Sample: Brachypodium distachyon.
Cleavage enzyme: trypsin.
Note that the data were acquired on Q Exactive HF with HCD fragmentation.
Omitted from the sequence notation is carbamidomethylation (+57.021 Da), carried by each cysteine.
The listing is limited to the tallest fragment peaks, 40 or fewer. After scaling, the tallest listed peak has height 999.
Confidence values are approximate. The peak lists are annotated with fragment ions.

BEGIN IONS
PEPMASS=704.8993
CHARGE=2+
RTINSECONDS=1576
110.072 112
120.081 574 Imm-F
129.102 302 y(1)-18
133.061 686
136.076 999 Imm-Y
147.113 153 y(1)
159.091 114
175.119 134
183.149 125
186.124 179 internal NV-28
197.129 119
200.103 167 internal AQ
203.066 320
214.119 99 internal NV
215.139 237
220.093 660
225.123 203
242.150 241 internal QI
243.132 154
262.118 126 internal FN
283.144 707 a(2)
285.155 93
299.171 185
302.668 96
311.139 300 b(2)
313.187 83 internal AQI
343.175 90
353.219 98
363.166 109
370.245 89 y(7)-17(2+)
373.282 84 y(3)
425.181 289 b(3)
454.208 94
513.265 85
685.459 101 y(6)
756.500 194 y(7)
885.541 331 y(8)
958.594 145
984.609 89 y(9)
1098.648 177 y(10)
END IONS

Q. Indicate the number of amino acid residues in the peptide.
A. 12 residues in total.

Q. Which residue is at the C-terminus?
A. K, lysine.

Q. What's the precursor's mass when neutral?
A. 1407.784 Da, where the mass equals 2 times (m/z − 1.00728).

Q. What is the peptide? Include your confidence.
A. YFNVEAAQIIIK
Match probability: 99%
Next best: -

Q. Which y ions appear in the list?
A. y1, y3, y6, y7, y8, y9 and y10.